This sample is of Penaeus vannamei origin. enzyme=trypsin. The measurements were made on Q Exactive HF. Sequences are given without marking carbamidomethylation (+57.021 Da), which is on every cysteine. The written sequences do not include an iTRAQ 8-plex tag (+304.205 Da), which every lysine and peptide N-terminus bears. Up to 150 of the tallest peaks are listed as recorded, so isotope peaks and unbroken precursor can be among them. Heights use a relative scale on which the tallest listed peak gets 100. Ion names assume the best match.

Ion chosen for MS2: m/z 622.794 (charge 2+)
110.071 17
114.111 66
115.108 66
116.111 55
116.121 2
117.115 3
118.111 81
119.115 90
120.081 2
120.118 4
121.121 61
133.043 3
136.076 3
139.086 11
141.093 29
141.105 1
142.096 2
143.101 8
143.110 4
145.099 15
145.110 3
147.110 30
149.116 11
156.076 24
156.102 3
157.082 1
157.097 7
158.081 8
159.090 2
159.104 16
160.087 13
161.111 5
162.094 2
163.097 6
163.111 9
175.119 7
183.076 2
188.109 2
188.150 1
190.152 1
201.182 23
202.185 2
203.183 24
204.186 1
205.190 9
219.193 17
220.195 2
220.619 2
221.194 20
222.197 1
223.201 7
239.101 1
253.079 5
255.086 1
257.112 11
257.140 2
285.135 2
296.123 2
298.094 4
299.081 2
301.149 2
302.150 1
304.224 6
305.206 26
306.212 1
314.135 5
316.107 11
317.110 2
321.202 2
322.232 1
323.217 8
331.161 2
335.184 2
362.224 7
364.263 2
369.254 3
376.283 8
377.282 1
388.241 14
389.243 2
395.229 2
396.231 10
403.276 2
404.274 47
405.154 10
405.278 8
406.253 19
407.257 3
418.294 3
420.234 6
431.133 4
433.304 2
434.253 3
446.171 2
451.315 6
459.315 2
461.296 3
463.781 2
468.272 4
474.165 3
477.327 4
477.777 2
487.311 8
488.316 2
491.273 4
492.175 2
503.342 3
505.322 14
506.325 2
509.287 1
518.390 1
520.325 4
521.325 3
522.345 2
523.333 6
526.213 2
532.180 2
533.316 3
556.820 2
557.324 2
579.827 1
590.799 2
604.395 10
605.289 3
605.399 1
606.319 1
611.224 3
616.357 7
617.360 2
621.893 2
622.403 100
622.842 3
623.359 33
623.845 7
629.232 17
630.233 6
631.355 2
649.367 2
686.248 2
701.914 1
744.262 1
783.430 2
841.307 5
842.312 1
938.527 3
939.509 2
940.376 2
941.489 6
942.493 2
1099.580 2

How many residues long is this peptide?
A total of 8 residues.

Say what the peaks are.
reporter ion: 119.115
reporter ion: 118.111
reporter ion: 114.111
reporter ion: 115.108
reporter ion: 121.121
reporter ion: 116.111
b1: 404.274
y1: 156.076
immonium H: 110.071
y5: 629.232
y2: 316.107
a1: 376.283
b1+i: 405.278
b3: 616.357
y5+i: 630.233
y7: 841.307
internal-DPT: 314.135
y2-H2O: 298.094
reporter ion: 120.118
y3: 431.133
y5-H2O: 611.224
reporter ion: 117.115
internal-PTDC: 474.165
immonium C(cam): 133.043
internal-PDPTD: 526.213
internal-DPT-H2O: 296.123
reporter ion: 116.121
b3+i: 617.360
y2+i: 317.110
y4: 532.180
y6: 744.262
y1+i: 157.082
y7+i: 842.312

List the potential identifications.
VPDPTDCH
Reliability: very high, 99%

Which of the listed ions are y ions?
y1, y2, y3, y4, y5, y6 and y7.

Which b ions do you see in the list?
b1 and b3.

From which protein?
Obstructor F2 (A0A6S4IPB2), residues 172 to 179 (shared; other genes: 3).

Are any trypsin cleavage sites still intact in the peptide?
There are none.